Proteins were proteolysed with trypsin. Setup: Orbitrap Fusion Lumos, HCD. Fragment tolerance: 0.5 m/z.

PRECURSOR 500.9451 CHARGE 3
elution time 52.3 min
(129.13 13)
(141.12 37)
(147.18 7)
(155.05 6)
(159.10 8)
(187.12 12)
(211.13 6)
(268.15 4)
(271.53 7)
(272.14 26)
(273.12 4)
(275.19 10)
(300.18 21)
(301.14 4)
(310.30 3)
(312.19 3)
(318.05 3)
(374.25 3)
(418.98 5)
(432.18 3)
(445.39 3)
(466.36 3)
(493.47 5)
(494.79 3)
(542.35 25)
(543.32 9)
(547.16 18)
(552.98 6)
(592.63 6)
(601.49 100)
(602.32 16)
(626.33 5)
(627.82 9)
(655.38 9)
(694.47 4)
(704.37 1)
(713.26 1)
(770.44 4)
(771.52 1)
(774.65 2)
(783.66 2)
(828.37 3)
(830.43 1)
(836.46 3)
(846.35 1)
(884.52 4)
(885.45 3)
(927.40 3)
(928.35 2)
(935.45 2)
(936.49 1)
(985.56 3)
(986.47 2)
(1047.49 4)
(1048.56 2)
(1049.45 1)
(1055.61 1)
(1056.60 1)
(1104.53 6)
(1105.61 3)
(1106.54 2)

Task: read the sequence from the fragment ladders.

The precursor is at m/z 500.9451, its charge is 3+, and its neutral mass is 1499.813 Da.

y ladder from the C-terminus, baseline water + proton = 19.018:
y1 147.18: +128.16 = K/Q
y2 275.19: +128.01 = K/Q
y3 374.25: +99.06 = V
y4 445.39: +71.14 = A
y5 542.35: +96.96 = P
y6 655.38: +113.03 = L/I
y7 770.44: +115.06 = D
y8 884.52: +114.08 = N
y9 1047.49: +162.97 = Y
y10 1104.53: +57.04 = G
End of the y ladder to MH+: 396.29 = a gap of unknown composition

b-ion series, N-terminus onward, starting at 1.007 (a proton):
b2 300.18: +299.17 = possibly L/I + W
b 846.35: +546.17 = a gap of unknown composition

Between the cleavages of b 300.18 and y 1104.53, by the precursor mass: 97.12 = P

Combined: [299.17 Da]PGYNDLPAV(K/Q)(K/Q). These steps give only the mass of each gap. Leu and Ile weigh the same, so both are written L.

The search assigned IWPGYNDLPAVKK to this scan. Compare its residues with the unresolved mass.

Gap 299.17 -> IW (299.163)
Peptide mass: 1499.814 Da (calculated).

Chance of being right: 0.99
Interpreted peaks: y1 (147.18), y2 (275.19), y3 (374.25), y4 (445.39), y5 (542.35), y6 (655.38), y7 (770.44), y8 (884.52), y9 (1047.49), y10 (1104.53), y10++ (552.98), y11++ (601.49), y12++ (694.47), b2 (300.18), b7 (846.35), y1-H2O (129.13), b7-H2O (828.37), a2 (272.14), Imm-W (159.10), y5 isotope (543.32), y7 isotope (771.52), y9 isotope (1048.56), y10 isotope (1105.61)